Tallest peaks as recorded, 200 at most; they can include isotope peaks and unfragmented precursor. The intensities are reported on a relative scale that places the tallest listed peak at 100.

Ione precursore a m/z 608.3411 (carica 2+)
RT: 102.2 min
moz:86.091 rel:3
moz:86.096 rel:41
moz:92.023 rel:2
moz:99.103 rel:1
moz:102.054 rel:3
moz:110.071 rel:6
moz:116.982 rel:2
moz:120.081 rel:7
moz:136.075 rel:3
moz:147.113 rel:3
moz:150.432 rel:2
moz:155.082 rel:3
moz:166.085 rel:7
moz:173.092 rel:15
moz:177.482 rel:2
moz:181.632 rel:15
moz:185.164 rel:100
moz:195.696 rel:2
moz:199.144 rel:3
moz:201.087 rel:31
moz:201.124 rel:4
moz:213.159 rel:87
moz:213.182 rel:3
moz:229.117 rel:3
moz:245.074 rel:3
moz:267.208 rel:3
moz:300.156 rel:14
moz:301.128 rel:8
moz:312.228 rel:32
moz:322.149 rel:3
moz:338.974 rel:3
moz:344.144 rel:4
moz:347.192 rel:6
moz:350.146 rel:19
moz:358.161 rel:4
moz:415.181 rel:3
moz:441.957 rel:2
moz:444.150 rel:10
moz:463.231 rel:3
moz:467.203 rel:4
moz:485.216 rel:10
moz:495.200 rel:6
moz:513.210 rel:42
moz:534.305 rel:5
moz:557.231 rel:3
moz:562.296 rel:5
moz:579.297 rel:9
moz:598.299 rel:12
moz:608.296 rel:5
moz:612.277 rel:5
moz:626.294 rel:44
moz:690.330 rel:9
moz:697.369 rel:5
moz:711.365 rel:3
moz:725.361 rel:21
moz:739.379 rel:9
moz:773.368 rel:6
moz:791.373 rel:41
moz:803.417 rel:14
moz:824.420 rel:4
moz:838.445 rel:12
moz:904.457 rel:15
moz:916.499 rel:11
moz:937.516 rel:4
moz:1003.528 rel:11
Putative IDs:
1. IVVIPDHYIF | 99%
Mods: none
Molecular formula: C61H90N12O14
Calculated mass: 1214.6699 Da
Precursor error: -1.9 ppm
Backbone bonds with an ion: 6 of 9
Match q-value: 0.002
Neutral mass: 1214.668 Da
Cleavage: one end was not made by the enzyme
Marked peaks: y(1) at 166.085; y(4) at 579.297; y(6) at 791.373; y(7) at 904.457; y(8) at 1003.528; b(2) at 213.159; b(3) at 312.228; b(8) at 937.516; y(6)-H2O at 773.368; a(2) at 185.164; VV internal at 199.144; HY internal at 301.128; PDH internal at 350.146; IPDH internal at 463.231; PDHY internal at 513.210; PDHYI internal at 626.294; imm L/I at 86.096; imm H at 110.071; imm F at 120.081; imm Y at 136.075

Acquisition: The origin of the sample is Arabidopsis thaliana. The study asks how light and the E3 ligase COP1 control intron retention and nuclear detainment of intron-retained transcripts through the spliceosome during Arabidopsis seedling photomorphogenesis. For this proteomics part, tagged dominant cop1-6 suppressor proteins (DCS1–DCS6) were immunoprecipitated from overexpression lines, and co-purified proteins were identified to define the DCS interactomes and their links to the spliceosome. Experimental condition: genotype: DCS2 overexpression (YFP tag); treatment: immunoprecipitation bait DCS2 (YFP tag). Digestion enzyme: trypsin. Instrument and fragmentation method: Orbitrap Fusion, HCD.